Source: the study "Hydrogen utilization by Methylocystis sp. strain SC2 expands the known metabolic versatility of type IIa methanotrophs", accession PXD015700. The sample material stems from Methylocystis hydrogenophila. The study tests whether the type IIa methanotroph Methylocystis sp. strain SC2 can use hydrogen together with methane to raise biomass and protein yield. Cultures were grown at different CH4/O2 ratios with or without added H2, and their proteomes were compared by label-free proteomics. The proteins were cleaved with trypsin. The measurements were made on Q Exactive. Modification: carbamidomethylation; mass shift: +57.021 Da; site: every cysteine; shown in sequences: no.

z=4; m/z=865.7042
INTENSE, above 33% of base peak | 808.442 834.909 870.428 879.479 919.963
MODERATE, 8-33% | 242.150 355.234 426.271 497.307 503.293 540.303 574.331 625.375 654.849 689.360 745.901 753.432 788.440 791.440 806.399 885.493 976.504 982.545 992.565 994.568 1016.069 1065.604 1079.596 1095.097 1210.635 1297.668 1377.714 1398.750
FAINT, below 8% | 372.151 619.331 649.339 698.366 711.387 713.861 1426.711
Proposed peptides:
1. AVALAAQQIQAGDASIIVAGGQESMSLAPHASQLR | very high
Modifications: none
Formula: C147H247N45O49S
Monoisotopic mass: 3458.7940 Da
Share of listed intensity explained: 78%
Bonds covered: 22 of 34
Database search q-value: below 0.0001
Peak assignments:
503.293 → y4
574.331 → y5
711.387 → y6
808.442 → y7
879.479 → y8
992.565 → y9
1079.596 → y10
540.303 → y10^2
1210.635 → y11
1297.668 → y12
649.339 → y12^2
1426.711 → y13
713.861 → y13^2
806.399 → y15^2
834.909 → y16^2
870.428 → y17^2
919.963 → y18^2
976.504 → y19^2
242.150 → b3
355.234 → b4
426.271 → b5
497.307 → b6
753.432 → b8
994.568 → b10
1065.604 → b11
1377.714 → b15-18
372.151 → int QAGD